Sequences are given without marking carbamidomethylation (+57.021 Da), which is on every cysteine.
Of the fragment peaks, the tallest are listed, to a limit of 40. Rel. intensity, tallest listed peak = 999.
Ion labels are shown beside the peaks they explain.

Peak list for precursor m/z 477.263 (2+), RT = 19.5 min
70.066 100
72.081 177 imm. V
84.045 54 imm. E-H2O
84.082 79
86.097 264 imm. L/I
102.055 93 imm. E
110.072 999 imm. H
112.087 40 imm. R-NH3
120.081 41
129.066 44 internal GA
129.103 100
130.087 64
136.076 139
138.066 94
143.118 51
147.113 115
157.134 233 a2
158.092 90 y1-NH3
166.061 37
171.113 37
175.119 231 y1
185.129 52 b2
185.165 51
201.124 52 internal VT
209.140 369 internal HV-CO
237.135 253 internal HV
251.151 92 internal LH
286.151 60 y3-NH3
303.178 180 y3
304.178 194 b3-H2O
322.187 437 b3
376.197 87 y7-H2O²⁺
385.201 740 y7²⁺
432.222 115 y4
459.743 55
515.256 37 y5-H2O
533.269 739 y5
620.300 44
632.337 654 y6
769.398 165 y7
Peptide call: ALHVTEGAR
Confidence in the match: 99%
Close rivals: none found
Mods: none
Monoisotopic mass: 952.5090 Da
Matched intensity: 86%
Backbone bonds with an ion: 6 of 8
From protein: Large ribosomal subunit protein eL18 (rpl-18, O45946)

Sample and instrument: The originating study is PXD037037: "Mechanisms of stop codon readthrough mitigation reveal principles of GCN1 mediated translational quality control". The study covers Caenorhabditis elegans and Homo sapiens. Worm lysates were used for GFP-Trap or UV-crosslinked biotinylated-probe mRNA pull-down. Bound proteins were digested on-bead with the iST kit (trypsin) and measured label-free on a Q Exactive HF. The protease used was trypsin. Fragmentation: HCD; instrument: Q Exactive HF.